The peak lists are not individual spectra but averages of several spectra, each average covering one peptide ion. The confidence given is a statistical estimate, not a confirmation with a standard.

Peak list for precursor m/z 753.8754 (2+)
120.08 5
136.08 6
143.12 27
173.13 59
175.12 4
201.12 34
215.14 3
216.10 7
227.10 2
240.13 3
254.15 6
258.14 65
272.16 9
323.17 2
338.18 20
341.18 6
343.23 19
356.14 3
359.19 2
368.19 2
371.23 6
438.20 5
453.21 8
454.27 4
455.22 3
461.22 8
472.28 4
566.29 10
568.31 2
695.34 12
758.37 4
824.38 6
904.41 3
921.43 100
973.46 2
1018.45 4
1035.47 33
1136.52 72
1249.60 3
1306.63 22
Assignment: SLGITNPEEIDRY
Confidence in the match: near certain
Mods: none; Matched intensity: 89%; Protein match: UPF0325 protein YaeH (yaeH, P62768); Order not fixed by the main ion series: S1-L2, R12-Y13
Peak assignments:
* 338.18 = y(2)
* 453.21 = y(3)
* 566.29 = y(4)
* 695.34 = y(5)
* 824.38 = y(6)
* 921.43 = y(7)
* 461.22 = y(7)^2+
* 1035.47 = y(8)
* 1136.52 = y(9)
* 1249.60 = y(10)
* 1306.63 = y(11)
* 201.12 = b(2)
* 258.14 = b(3)
* 371.23 = b(4)
* 472.28 = b(5)
* 904.41 = y(7)-NH3
* 1018.45 = y(8)-NH3
* 240.13 = b(3)-H2O
* 454.27 = b(5)-H2O
* 568.31 = b(6)-H2O
* 173.13 = a(2)
* 343.23 = a(4)
* 215.14 = internal IT
* 216.10 = internal TN
* 227.10 = internal PE
* 254.15 = internal GIT-H2O
* 272.16 = internal GIT
* 356.14 = internal PEE
* 136.08 = imm. Y

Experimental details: Source species: Escherichia coli. Peptide fragmentation: HCD.